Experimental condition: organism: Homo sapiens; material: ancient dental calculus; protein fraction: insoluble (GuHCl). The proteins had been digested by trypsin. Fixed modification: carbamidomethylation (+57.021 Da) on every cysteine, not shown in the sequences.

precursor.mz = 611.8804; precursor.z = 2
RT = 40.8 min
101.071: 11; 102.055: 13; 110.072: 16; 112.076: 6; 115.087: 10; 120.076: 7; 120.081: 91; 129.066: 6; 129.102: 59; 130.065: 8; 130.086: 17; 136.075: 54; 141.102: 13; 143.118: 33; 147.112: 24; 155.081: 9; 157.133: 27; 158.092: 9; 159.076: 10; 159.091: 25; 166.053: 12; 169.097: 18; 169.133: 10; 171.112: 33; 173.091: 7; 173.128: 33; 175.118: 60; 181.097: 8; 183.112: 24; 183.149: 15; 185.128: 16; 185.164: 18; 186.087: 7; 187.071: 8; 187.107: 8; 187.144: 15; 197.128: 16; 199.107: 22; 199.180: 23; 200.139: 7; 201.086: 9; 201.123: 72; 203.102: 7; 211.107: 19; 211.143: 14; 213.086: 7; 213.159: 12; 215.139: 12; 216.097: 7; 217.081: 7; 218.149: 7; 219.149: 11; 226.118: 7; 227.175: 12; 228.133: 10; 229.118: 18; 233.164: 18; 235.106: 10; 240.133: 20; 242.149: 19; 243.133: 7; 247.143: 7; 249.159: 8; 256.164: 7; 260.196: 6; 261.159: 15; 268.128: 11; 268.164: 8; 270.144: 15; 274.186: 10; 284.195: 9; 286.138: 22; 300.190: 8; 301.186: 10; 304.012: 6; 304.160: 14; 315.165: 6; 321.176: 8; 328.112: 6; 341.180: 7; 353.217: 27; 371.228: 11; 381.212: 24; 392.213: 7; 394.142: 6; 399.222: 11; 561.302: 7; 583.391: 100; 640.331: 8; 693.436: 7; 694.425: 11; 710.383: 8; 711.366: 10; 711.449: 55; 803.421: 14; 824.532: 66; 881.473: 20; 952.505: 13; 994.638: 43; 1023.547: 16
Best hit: EVGLLQPIVVR
Reliability: likely
Other candidates: EVGILQPIVVR (unlikely)
Fragment annotation (top candidate):
- Q immonium, 101.071
- a1, 102.055
- y1-NH3, 158.092
- y1, 175.118
- a2, 201.123
- b2-H2O, 211.107
- b2, 229.118
- b3-H2O, 268.128
- y2, 274.186
- int(GLL), 284.195
- b3, 286.138
- a4, 371.228
- b4-H2O, 381.212
- b4, 399.222
- y5, 583.391
- y6-NH3, 694.425
- y6, 711.449
- y7, 824.532
- y9, 994.638